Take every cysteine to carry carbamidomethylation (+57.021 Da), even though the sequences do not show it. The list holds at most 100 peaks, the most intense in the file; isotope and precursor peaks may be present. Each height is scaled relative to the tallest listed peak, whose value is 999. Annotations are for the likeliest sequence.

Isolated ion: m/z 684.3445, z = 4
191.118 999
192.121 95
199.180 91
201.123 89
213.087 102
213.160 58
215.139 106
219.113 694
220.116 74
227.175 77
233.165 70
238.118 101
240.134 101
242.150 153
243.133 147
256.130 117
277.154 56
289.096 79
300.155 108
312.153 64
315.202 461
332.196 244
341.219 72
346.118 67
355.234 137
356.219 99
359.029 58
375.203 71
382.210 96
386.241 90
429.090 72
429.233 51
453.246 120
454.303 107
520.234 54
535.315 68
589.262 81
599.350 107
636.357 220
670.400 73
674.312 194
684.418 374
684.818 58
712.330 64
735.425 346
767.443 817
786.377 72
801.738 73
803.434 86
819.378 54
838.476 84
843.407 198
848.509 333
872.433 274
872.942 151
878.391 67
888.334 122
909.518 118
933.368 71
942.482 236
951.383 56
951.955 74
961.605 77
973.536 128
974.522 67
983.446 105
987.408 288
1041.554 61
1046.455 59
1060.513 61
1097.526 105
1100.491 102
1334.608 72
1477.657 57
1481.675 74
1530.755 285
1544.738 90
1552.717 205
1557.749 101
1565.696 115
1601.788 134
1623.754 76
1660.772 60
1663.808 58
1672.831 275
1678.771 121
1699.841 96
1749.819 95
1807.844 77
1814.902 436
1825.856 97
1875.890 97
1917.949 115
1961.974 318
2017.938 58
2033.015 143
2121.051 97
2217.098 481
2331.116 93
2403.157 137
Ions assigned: none made
Best candidate: unidentified
Measured neutral mass: 2733.349 Da

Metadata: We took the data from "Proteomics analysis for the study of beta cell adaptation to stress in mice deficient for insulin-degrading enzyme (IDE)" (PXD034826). The biological material was derived from Mus musculus. The sample: strain: NOD; material: pancreatic islets. The protein sample was treated with trypsin for digestion. Instrument for these spectra: timsTOF. These are deconvoluted peaks, so an ion of higher charge, the precursor included, can appear at its 1+ m/z.